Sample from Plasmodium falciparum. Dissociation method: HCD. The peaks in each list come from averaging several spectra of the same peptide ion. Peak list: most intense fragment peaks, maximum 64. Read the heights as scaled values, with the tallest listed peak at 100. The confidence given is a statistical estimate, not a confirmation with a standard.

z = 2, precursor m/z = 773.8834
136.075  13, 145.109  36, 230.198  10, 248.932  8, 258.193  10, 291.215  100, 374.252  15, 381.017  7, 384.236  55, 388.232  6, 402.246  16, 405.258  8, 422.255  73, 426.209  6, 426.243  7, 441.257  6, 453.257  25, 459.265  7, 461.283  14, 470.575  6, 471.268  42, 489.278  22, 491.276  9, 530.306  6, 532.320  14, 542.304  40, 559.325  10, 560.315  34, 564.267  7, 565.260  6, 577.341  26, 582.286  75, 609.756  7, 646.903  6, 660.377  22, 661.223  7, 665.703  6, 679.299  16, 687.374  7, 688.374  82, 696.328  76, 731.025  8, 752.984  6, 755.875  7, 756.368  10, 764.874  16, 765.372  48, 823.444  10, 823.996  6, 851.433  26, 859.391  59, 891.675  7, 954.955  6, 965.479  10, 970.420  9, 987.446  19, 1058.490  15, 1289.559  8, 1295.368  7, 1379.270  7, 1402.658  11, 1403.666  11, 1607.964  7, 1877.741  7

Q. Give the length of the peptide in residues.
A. 11 residues long.

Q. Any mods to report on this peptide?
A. Yes. What should be reported: an iTRAQ 4-plex tag on the N-terminus, carbamidomethylation on C9 and an iTRAQ 4-plex tag on K11.

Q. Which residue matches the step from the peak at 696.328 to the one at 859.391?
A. The observed gap, 163.063, agrees with the residue mass of tyrosine (Y), 163.063.

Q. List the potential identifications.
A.
1. (itraq4)-IGSSAQYNC(cam)MK(itraq4) (0.99)

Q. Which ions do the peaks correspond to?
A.
* 291.215 = y1 +K(itraq4)
* 422.255 = y2 +M
* 582.286 = y3 +C(cam)
* 696.328 = y4 +N
* 859.391 = y5 +Y
* 987.446 = y6 +Q
* 1058.490 = y7 +A
* 258.193 = b1 +(itraq4)-I
* 402.246 = b3 +GS
* 489.278 = b4 +S
* 560.315 = b5 +A
* 688.374 = b6 +Q
* 851.433 = b7 +Y
* 965.479 = b8 +N
* 564.267 = y3-H2O
* 565.260 = y3-NH3
* 679.299 = y4-NH3
* 970.420 = y6-NH3
* 384.236 = b3-H2O
* 471.268 = b4-H2O
* 542.304 = b5-H2O
* 230.198 = a1
* 374.252 = a3
* 461.283 = a4
* 532.320 = a5
* 660.377 = a6
* 823.444 = a7
* 764.874 = precursor-H2O(2+)
* 765.372 = precursor-NH3(2+)
* 136.075 = imm(Y)
* 145.109 = cleaved tag

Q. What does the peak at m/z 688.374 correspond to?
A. Assignment for m/z 688.374: b6, i.e. the first 6 residues (IGSSAQ), charge 1+.

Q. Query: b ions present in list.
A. b1, b3, b4, b5, b6, b7 and b8.

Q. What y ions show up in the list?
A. y1, y2, y3, y4, y5, y6 and y7.